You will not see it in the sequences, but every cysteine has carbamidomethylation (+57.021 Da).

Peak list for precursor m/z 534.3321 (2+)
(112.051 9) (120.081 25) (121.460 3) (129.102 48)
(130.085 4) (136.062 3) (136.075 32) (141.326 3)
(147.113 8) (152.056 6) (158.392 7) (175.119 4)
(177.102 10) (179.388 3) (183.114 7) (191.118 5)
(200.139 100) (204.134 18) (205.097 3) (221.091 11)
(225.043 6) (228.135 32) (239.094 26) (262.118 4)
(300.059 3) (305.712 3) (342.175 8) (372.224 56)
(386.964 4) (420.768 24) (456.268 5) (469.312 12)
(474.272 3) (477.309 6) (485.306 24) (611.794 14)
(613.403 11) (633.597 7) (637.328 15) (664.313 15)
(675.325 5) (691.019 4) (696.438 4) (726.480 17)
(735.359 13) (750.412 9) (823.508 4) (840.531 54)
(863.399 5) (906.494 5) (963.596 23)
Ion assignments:
y1-H2O 129.102
y1-NH3 130.085
y1 147.113
a2 200.139
y2 204.134
b2 228.135
b3 342.175
y4 372.224
y8++ 420.768
int. INLK 469.312
y9++ 477.309
y5 485.306
y6 613.403
b6 696.438
y7 726.480
y8-NH3 823.508
y8 840.531
First choice: NINLKIPAGK
Probability correct: 99%
Competing matches: none
Formula: C48H86N14O13; Backbone bonds with an ion: 8 of 9; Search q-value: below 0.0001

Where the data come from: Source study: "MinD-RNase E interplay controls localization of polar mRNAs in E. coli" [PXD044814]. The sample material stems from Escherichia coli. Sample conditions: strain: chi1488 (minicell-producing); material: minicells (cell poles); extract: anti-GFP pull-down of MS2-GFP-bound RNA, on-bead tryptic digest. The digestion used trypsin. Mass spectrometer used: Q Exactive Plus. Fragment m/z values are singly charged equivalents where a charge could be assigned, and as recorded otherwise.